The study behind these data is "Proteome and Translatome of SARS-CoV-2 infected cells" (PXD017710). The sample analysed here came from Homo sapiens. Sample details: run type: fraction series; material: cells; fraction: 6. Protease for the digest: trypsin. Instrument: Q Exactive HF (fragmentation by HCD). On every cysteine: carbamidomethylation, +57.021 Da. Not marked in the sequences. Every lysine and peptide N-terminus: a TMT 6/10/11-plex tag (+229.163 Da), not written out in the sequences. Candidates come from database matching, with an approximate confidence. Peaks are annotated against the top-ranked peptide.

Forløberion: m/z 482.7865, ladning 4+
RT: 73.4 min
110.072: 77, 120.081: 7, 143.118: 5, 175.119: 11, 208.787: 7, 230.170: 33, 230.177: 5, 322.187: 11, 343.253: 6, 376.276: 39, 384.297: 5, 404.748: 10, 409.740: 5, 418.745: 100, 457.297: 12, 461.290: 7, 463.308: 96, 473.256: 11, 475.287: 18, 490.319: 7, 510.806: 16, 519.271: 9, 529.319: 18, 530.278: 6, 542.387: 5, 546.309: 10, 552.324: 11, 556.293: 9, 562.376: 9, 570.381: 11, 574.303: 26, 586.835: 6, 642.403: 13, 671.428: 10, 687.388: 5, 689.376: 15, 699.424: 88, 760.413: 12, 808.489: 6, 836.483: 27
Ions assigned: y1 +K (376.276), y2 +S (463.308), y3 +V (562.376), b1 +L (343.253), b2 +N (457.297), b3 +L (570.381), b4 +E (699.424), b5 +H (836.483), b5(2+) (418.745), b6(2+) +I (475.287), b7(2+) +A (510.806), b5-H2O(2+) (409.740), b8-H2O(2+) (552.324), a3 (542.387), a4 (671.428), a5 (808.489), internal HIA (322.187), imm(H) (110.072), intact tag (230.170)
Proposed peptides:
1. LNLEHIATSSAVSK [0.99]
Modifications: only the fixed ones | Chemical formula: C79[13C]8H148N20[15N]2O26 | Intensity explained: 74% | Bonds covered: 10 of 13 | Protein match: Vacuolar protein sorting-associated protein 35 (VPS35, Q96QK1) | Protein positions: 383-396 | Protein's organism: Homo sapiens | Observed mass: 1927.117 Da | Residues the ladder does not order: T8-A11